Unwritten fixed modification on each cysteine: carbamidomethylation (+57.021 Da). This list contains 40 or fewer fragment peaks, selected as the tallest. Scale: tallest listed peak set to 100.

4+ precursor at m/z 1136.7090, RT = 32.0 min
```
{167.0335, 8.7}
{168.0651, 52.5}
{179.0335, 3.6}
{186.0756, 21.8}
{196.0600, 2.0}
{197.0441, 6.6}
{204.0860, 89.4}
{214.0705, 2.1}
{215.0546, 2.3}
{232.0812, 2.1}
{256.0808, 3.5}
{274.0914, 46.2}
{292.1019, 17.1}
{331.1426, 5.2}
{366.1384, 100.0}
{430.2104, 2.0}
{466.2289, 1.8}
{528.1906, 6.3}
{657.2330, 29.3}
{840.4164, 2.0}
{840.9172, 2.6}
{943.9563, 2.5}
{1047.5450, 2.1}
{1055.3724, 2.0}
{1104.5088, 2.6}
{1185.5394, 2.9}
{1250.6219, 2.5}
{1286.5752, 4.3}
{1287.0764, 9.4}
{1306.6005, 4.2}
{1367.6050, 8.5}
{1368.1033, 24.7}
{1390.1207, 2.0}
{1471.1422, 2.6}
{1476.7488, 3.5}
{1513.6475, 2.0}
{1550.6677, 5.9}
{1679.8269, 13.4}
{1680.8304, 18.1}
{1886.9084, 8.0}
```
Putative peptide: unassigned
Measured neutral mass: 4542.807 Da

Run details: The sample: material: plasma. Peptides were generated by digestion with trypsin. Note that fragmentation was by HCD.